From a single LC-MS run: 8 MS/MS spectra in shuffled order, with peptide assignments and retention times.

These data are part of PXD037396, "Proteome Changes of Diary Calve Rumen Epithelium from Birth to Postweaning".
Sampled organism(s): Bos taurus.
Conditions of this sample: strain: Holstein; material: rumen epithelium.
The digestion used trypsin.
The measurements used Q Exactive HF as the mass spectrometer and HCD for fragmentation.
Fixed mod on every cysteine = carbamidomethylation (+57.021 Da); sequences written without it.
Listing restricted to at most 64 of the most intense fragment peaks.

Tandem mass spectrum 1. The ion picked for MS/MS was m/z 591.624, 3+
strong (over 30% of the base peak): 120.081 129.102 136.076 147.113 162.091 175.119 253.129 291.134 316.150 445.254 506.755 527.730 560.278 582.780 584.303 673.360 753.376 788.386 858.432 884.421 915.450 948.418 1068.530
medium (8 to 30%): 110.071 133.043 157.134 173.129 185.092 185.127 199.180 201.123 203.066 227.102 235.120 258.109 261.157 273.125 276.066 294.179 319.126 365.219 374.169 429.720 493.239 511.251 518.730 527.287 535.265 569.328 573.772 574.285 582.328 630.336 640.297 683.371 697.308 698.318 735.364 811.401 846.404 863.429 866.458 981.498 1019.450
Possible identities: {"LAAEGAAVAACDLDGAAAR": 0.99}
Peak identities: 560.278 -> y6+; 445.254 -> y5+; 788.386 -> y8+; 175.119 -> y1+; 673.360 -> y7+; 584.303 -> b7+; 948.418 -> y9+; 185.127 -> b2+; 683.371 -> b8+; 157.134 -> a2+; 133.043 -> C(cam) immonium; 1019.450 -> y10+; 258.109 -> int. AEG
Probable second peptide in the scan: SDLLLESYNK (2+, m/z 591.31): 147.113 -> y1+; 203.066 -> b2+; 261.157 -> y2+; 316.150 -> b3+; 511.251 -> y4+; 753.376 -> y6+; 866.458 -> y7+
RT: 34.0 min

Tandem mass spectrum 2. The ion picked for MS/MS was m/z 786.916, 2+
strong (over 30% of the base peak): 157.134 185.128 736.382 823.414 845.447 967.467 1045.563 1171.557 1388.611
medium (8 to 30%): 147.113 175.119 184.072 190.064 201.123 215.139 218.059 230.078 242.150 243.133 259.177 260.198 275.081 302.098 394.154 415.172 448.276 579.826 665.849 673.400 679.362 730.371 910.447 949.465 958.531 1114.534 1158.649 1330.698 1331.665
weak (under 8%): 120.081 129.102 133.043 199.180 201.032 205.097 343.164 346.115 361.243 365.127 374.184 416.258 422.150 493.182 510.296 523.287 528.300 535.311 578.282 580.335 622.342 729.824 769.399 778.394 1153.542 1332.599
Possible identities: {"LEGDLSLGDKEVAAR": 0.99}
Peak identities: 845.447 -> y8+; 1045.563 -> y10+; 958.531 -> y9+; 215.139 -> a2+; 673.400 -> y6+; 665.849 -> y13++; 243.133 -> b2+; 175.119 -> y1+; 1330.698 -> y13+; 730.371 -> y14++; 1158.649 -> y11+; 579.826 -> y11++; 302.098 -> int. EGD; 523.287 -> y10++; 416.258 -> y4+; 778.394 -> p-NH3++
Probable second peptide in the scan: AIGCGFGSSGGSSSTIK (2+, m/z 786.87): 147.113 -> y1+; 185.128 -> b2+; 242.150 -> b3+; 260.198 -> y2+; 361.243 -> y3+; 448.276 -> y4+; 535.311 -> y5+; 622.342 -> y6+; 679.362 -> y7+; 736.382 -> y8+; 823.414 -> y9+; 910.447 -> y10+; 967.467 -> y11+; 1114.534 -> y12+; 1171.557 -> y13+; 1388.611 -> y15+
RT: 26.3 min

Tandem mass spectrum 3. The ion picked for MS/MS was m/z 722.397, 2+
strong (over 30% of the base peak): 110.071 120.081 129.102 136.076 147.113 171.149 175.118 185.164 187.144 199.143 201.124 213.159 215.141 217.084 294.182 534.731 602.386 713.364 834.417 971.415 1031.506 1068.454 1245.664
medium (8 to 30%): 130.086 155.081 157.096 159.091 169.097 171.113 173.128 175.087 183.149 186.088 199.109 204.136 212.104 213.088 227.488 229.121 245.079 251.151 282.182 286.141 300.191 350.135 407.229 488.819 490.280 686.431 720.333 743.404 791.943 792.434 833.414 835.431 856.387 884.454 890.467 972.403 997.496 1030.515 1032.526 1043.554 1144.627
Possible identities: {"VVTLFSDFKPYK": 0.99}
Peak identities: 136.076 -> Y immonium; 147.113 -> y1+; 171.149 -> a2+; 129.102 -> y1-H2O+; 120.081 -> F immonium; 199.143 -> b2+; 1031.506 -> y8+; 1245.664 -> y10+; 300.191 -> b3+; 407.229 -> y3+; 282.182 -> b3-H2O+; 884.454 -> y7+; 130.086 -> y1-NH3+; 350.135 -> int. FSD
RT: 45.6 min

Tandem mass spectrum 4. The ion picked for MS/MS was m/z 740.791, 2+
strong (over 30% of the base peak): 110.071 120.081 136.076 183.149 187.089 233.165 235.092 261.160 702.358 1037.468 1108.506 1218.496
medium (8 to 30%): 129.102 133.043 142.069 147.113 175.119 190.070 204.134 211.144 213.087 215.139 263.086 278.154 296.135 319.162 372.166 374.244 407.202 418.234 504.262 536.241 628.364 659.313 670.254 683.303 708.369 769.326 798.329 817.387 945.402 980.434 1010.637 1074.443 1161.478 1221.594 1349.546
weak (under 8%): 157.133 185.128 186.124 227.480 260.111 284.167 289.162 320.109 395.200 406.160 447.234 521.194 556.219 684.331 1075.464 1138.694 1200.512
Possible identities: {"MMGSEFDFEEMK": 0.99}
Peak identities: 1218.496 -> y10+; 235.092 -> a2+; 120.081 -> F immonium; 129.102 -> y1-H2O+; 683.303 -> y5+; 945.402 -> y7+; 147.113 -> y1+; 263.086 -> b2+; 798.329 -> y6+; 1349.546 -> y11+; 536.241 -> y4+; 1074.443 -> y8+; 278.154 -> y2+; 1161.478 -> y9+; 407.202 -> y3+; 320.109 -> b3+; 406.160 -> int. FEE
Probable second peptide in the scan: LFLAGYDPTPTMR (2+, m/z 741.37): 175.119 -> y1+; 261.160 -> b2+; 374.244 -> b3+; 504.262 -> y4+; 702.358 -> y6+; 817.387 -> y7+; 1037.468 -> y9+; 1108.506 -> y10+; 1221.594 -> y11+
RT: 45.9 min

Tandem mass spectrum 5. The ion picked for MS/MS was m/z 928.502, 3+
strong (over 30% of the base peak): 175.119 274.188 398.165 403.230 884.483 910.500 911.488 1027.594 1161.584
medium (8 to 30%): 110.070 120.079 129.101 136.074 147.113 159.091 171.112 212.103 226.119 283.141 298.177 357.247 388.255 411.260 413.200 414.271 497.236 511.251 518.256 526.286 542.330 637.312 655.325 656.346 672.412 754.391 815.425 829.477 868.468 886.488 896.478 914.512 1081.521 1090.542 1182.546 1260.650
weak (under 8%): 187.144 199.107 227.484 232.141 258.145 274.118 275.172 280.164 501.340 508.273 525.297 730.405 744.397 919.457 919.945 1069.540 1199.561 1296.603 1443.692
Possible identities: {"AVQGPPPPAVLPNADVVACTQEALLQK": 0.99}
Peak identities: 1027.594 -> b11+; 1161.584 -> y10+; 1260.650 -> y11+; 1090.542 -> y9+; 914.512 -> b10+; 388.255 -> y3+; 147.113 -> y1+; 815.425 -> b9+; 829.477 -> y7+; 129.101 -> y1-H2O+; 171.112 -> b2+; 501.340 -> y4+; 258.145 -> y2-NH3+; 275.172 -> y2+; 744.397 -> b8+
RT: 53.3 min

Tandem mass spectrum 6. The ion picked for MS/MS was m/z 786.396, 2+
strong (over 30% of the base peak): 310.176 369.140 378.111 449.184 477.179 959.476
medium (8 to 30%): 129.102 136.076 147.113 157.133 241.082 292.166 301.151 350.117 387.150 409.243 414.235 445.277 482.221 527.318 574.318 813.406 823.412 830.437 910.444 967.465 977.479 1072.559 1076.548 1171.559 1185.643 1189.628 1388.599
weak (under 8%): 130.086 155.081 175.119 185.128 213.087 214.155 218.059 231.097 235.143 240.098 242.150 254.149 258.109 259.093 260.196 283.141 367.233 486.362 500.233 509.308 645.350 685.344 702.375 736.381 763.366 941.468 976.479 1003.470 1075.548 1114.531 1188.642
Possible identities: {"EEQLLEQQEGQLK": 0.99}
Peak identities: 369.140 -> b3-H2O+; 959.476 -> y8+; 1072.559 -> y9+; 147.113 -> y1+; 387.150 -> b3+; 129.102 -> y1-H2O+; 1185.643 -> y10+; 813.406 -> y7-NH3+; 830.437 -> y7+; 445.277 -> y4+; 241.082 -> b2-H2O+; 574.318 -> y5+; 482.221 -> b4-H2O+; 260.196 -> y2+; 702.375 -> y6+; 130.086 -> y1-NH3+; 500.233 -> b4+; 231.097 -> a2+; 685.344 -> y6-NH3+; 941.468 -> y8-H2O+; 259.093 -> b2+
Probable second peptide in the scan: AIGCGFGSSGGSSSTIK (2+, m/z 786.87): 185.128 -> b2+; 242.150 -> b3+; 736.381 -> y8+; 823.412 -> y9+; 910.444 -> y10+; 967.465 -> y11+; 1114.531 -> y12+; 1171.559 -> y13+; 1388.599 -> y15+
RT: 27.7 min

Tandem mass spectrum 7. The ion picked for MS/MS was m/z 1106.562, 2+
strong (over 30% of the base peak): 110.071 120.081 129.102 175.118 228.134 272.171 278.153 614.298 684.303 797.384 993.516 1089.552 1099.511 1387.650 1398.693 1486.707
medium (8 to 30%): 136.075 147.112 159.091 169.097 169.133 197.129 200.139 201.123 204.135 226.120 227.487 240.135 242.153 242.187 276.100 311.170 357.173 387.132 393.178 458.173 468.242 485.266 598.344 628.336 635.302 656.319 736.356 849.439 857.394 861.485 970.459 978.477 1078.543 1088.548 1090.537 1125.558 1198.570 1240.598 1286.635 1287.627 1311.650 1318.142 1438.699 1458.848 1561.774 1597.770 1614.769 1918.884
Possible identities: {"IKENIQVFDFELTLEDMK": 0.99}
Peak identities: 129.102 -> y1-H2O+; 1387.650 -> y11+; 278.153 -> y2+; 120.081 -> F immonium; 1486.707 -> y12+; 357.173 -> int. ENI; 1614.769 -> y13+; 736.356 -> y6+; 849.439 -> y7+; 468.242 -> b4-NH3+; 147.112 -> y1+; 635.302 -> y5+; 393.178 -> y3+; 1240.598 -> y10+; 598.344 -> b5+; 1125.558 -> y9+; 1597.770 -> y13-NH3+; 242.187 -> b2+; 485.266 -> b4+; 978.477 -> y8+
RT: 54.0 min

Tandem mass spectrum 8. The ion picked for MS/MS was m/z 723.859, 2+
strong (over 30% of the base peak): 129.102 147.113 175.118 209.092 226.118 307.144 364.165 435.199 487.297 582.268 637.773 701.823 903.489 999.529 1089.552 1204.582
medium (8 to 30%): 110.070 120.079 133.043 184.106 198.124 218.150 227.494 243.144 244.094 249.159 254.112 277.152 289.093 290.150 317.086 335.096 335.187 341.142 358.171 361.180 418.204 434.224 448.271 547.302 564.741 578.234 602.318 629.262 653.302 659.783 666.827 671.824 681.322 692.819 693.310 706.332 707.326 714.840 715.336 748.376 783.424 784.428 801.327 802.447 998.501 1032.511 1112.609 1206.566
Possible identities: {"NKDGETSLDIAQR": 0.99}
Peak identities: 1204.582 -> y11+; 1089.552 -> y10+; 903.489 -> y8+; 175.118 -> y1+; 226.118 -> b2-NH3+; 487.297 -> y4+; 802.447 -> y7+; 358.171 -> b3+; 243.144 -> b2+; 784.428 -> y7-H2O+; 602.318 -> y5+; 341.142 -> b3-NH3+
RT: 16.3 min